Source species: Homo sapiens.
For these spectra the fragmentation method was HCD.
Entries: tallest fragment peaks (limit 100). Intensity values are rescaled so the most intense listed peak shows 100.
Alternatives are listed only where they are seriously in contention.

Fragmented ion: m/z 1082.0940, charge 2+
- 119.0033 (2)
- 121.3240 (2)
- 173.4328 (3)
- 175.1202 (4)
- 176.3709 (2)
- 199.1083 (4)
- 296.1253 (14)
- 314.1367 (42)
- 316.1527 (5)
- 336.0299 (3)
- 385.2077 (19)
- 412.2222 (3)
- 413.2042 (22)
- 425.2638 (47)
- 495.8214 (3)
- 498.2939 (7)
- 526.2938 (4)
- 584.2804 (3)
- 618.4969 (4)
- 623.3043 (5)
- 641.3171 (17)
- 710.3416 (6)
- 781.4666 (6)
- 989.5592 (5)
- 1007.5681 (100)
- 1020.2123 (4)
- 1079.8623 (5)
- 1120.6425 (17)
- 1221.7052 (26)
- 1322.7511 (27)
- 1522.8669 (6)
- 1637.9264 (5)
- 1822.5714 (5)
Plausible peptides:
#1 PTDVLDSLTTIPELKDHLR - very strong, 99%
PTMs: none | Elemental formula: C95H159N25O32 | Error: +7.0 ppm | Protein's organism: Homo sapiens | Neutral mass: 2162.173 Da | Stretches of unproven order: P1-T2, S7-L8, P12-E13, L14-D16, H17-L18
Interpreted peaks: y1 (175.1202), y3 (425.2638), y6 (781.4666), y8 (1007.5681), y9 (1120.6425), y10 (1221.7052), y11 (1322.7511), y13 (1522.8669), b2 (199.1083), b3 (314.1367), b4 (413.2042), b5 (526.2938), b6 (641.3171), y8-H2O (989.5592), b3-H2O (296.1253), b6-H2O (623.3043), b7-H2O (710.3416), a4 (385.2077), a5 (498.2939), TDV internal (316.1527)